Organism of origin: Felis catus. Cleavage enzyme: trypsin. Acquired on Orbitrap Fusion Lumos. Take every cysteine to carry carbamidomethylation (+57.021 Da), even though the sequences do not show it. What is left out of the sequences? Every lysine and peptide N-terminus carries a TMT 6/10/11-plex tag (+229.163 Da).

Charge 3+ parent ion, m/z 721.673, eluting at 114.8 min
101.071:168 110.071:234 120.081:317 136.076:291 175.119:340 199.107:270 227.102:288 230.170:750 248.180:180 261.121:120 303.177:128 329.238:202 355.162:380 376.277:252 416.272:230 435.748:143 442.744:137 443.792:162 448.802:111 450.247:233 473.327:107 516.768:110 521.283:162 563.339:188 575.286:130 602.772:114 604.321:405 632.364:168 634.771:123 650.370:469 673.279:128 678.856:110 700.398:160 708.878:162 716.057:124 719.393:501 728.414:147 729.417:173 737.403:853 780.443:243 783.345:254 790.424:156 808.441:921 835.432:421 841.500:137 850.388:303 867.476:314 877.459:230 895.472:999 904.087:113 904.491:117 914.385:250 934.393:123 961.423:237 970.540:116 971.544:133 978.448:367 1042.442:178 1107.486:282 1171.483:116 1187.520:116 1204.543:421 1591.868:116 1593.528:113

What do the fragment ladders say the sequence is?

The precursor is at m/z 721.673, its charge is 3+, and its neutral mass is 2161.997 Da.

y ladder as read from the C-terminus, with water plus a proton (19.018) as the base:
y1 175.119: +156.101 = R
y2 303.177: +128.058 = Q
y3 450.247: +147.070 = F
y4 521.283: +71.036 = A
y6 783.345: +262.062 = a gap consistent with D + M(+15.99), or M + M
y7 914.385: +131.040 = M
y8 1042.442: +128.057 = Q
y9 1171.483: +129.041 = E
Delta (MH+ - last y): 991.52 = an unresolved gap

The b series goes from the N-terminus, and its starting value is a proton (1.007):
b1 329.238: +328.231 = V with the terminal +229.16
b2 416.272: +87.034 = S
b3 563.339: +147.067 = F
b4 650.370: +87.031 = S
b5 737.403: +87.033 = S
b6 808.441: +71.038 = A
b7 895.472: +87.031 = S

The complement of y 1171.483 lies 97.06 from b 895.472: P

What the steps support is VSFSSASPEQM[262.062 Da]AFQR; they leave the rest open.

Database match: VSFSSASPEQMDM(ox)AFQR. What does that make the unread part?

262.062 Da is DM(ox), whose residues add up to 262.062.
Its calculated mass is 2161.998 Da, and the precursor gives 2161.997.

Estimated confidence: fairly confident
Assigned peaks:
101.07,Imm-Q
120.08,Imm-F
175.12,y1
199.11,internal-PE-CO
227.10,internal-PE
230.17,cleaved tag
303.18,y2
329.24,b1
355.16,internal-PEQ
416.27,b2
450.25,y3
521.28,y4
563.34,b3
602.77,y10-CH4SO++
604.32,y5-CH4SO
632.36,b4-H2O
634.77,y10++
650.37,b4
719.39,b5-H2O
737.40,b5
780.44,a6
783.35,y6
790.42,b6-H2O
808.44,b6
850.39,y7-CH4SO
867.48,a7
877.46,b7-H2O
895.47,b7
914.39,y7
978.45,y8-CH4SO
1042.44,y8
1107.49,y9-CH4SO
1171.48,y9
1204.54,y10-CH4SO